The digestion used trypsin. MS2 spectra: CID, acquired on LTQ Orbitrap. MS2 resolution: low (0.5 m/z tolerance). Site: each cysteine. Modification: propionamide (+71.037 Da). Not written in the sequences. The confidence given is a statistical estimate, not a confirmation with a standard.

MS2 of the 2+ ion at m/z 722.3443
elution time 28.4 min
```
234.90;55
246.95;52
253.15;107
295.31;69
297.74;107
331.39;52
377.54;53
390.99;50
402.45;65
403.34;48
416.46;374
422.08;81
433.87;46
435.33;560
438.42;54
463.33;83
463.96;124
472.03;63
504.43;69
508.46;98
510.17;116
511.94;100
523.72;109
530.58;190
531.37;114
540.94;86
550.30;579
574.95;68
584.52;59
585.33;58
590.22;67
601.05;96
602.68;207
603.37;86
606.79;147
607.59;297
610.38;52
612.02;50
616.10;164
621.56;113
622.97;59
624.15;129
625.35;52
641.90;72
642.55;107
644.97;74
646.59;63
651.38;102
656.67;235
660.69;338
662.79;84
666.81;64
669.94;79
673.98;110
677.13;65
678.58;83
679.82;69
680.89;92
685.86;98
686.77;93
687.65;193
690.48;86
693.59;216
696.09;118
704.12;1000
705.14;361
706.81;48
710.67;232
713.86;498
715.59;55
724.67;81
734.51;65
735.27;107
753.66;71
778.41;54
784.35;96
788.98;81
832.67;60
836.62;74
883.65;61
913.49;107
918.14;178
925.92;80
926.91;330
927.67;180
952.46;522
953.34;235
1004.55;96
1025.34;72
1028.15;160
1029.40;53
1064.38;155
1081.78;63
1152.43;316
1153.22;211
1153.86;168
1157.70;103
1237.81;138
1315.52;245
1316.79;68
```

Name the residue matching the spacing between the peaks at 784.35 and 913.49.
Observed 129.14, residue mass 129.04, matched to glutamate (E).

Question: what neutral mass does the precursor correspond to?
1442.674 Da, which is the difference m/z − 1.00728 multiplied by 2.

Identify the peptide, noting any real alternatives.
KYAEYEEDIQR
Estimated probability: 0.99

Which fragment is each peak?
416.46: y3 +IQR | 660.69: y5 +ED | 952.46: y7 +YE | 1152.43: y9 +AE | 1315.52: y10 +Y | 784.35: b6 | 913.49: b7 +E | 1064.38: y8-NH3 | 953.34: y7 iso1

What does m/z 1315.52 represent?
m/z 1315.52 is identified as y10, representing the last 10 residues (YAEYEEDIQR), charge 1+.